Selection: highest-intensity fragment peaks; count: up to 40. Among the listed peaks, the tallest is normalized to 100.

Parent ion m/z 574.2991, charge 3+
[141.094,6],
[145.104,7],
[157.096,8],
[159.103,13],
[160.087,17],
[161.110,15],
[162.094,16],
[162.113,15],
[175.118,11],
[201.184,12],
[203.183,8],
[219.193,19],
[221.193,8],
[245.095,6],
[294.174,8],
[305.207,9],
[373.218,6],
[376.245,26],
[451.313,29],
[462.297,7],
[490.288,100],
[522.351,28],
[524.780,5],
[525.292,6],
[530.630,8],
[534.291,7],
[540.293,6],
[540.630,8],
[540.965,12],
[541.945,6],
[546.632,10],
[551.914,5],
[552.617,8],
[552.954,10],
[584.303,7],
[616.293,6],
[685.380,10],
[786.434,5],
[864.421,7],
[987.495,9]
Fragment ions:
245.095,internal PM[Oxidation]
305.207,cleaved tag
376.245,b1
451.313,y1
462.297,a2
490.288,b2
522.351,y2
616.293,y9^2+
685.380,y3
786.434,y4
987.495,y7
Peptide: [iTRAQ8plex]-ANPM[Oxidation]GGSTM[Dioxidation]AK[iTRAQ8plex]
Match confidence: probable
Modified residues: an iTRAQ 8-plex tag on the N-terminus, oxidation on M4, dioxidation on M9 and an iTRAQ 8-plex tag on K11; Mass error: +0.6 ppm; Cleavages seen: 7 of 10; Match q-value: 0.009; Organism: Phaeodactylum tricornutum; Neutral mass: 1719.875 Da; Order not fixed by the main ion series: P3-M4, G5-S7

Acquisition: The sample under study is from Phaeodactylum tricornutum. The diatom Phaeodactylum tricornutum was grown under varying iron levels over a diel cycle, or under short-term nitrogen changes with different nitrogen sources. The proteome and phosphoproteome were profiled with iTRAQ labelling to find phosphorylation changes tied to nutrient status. Conditions of this sample: material: cells. Digestion was done with trypsin. The data come from LTQ Orbitrap Velos.